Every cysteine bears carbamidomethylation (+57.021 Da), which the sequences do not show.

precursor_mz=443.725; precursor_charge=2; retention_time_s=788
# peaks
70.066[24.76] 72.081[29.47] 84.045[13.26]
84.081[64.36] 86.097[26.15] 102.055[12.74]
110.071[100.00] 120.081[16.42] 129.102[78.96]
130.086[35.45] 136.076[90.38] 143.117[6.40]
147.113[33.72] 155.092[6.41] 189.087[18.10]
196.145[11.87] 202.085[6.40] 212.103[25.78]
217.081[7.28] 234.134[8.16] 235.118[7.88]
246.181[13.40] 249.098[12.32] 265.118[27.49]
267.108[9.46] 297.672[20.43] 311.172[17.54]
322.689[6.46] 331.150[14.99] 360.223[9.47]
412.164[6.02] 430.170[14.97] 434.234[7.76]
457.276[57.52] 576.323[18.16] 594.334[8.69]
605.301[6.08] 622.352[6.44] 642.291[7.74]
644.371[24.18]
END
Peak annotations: 110.071 -> imm. H, 136.076 -> imm. Y, 129.102 -> y1-H2O, 84.081 -> imm. K-NH3, 457.276 -> y4, 130.086 -> y1-NH3, 147.113 -> y1, 72.081 -> imm. V, 265.118 -> a2, 212.103 -> int(PN), 70.066 -> imm. P, 297.672 -> y5++, 311.172 -> int(PNV), 430.170 -> b3, 246.181 -> y2, 84.045 -> imm. E-H2O, 102.055 -> imm. E, 249.098 -> int(EH-H2O), 360.223 -> y3, 267.108 -> int(EH), 594.334 -> y5, 235.118 -> int(HP), 412.164 -> b3-H2O
Rank 1: YEHPNVK (confidence 99%)
Mods: none | Intensity explained: 78% | Cleavages seen: 5 of 6 | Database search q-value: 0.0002 | Source protein: NAD(P)H oxidase (H2O2-forming) (MEDL_7909, A0A8S3QDP3) | Protein positions: 1526-1532 | Protein's organism: Mytilus edulis | Order not fixed by the main ion series: Y1-E2

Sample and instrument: The sample comes from Mytilus edulis. Sample details: material: digestive gland mitochondria; extract: phosphoprotein enrichment; treatment: normoxic control. The digest was prepared with trypsin. Instrument | Q Exactive.